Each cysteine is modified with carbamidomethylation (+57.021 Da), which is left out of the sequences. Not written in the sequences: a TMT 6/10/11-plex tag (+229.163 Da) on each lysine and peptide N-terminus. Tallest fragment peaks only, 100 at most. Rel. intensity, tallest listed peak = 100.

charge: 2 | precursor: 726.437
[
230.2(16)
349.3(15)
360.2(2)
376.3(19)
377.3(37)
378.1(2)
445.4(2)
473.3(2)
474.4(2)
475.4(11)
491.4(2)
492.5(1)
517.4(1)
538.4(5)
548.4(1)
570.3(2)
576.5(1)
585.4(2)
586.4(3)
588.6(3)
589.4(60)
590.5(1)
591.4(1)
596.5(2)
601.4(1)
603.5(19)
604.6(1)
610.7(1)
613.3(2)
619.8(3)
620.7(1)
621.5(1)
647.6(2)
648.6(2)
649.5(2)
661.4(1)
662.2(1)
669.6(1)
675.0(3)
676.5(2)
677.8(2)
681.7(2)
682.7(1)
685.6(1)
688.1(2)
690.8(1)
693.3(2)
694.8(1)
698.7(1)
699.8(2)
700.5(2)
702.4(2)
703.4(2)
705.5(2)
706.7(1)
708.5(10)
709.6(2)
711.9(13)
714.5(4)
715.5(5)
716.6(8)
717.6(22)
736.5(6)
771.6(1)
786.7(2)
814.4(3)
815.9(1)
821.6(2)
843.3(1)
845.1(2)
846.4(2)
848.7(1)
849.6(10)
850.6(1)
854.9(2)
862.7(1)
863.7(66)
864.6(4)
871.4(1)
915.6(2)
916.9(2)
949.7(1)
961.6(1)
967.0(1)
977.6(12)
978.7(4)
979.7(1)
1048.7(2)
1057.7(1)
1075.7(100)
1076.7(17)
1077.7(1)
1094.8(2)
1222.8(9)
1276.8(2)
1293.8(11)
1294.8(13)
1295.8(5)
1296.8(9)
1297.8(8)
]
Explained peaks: 376.3 = y1, 475.4 = y2, 603.5 = y3, 716.6 = y4, 863.7 = y5, 1075.7 = y7, 538.4 = y7++, 377.3 = b1, 474.4 = b2, 589.4 = b3, 736.5 = b4, 849.6 = b5, 977.6 = b6, 1076.7 = b7, 585.4 = y3-H2O, 586.4 = y3-NH3, 349.3 = a1, 708.5 = a4, 821.6 = a5, 717.6 = parent-H2O++, 378.1 = b1 isotope, 590.5 = b3 isotope, 604.6 = y3 isotope, 850.6 = b5 isotope, 864.6 = y5 isotope, 1077.7 = b7 isotope
Proposed peptide: FPDFIQVK
Posterior probability: 99%
Next best: -
Mods: only the fixed ones | Elemental formula: C65[13C]8H112N12[15N]2O16 | Share of listed intensity explained: 68% | Bonds covered: 7 of 7 | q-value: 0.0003 | From protein: PR domain zinc finger protein 10 (PRDM10, Q9NQV6) | Residues: 625-632 | Taxon: Homo sapiens | Precursor neutral mass: 1450.859 Da | Residues whose order the peaks leave open: none

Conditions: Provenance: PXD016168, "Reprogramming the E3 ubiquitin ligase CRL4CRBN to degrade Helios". The material is from Homo sapiens. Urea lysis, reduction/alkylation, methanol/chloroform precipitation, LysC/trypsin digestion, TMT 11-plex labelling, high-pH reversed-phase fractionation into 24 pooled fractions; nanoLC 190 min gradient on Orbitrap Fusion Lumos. Sample conditions: run type: fraction series; strain: Jurkat; material: cells; health: T-cell acute lymphoblastic leukemia cell line; time: 4 hours; tmt channels: vehicle (DMSO) x3, ALV1 1 µM, ALV2 1 µM; fraction: 13. The digestion used trypsin. Note that the data were acquired on Orbitrap Fusion Lumos with CID fragmentation. Fragment masses are of low resolution, good to about 0.5 m/z.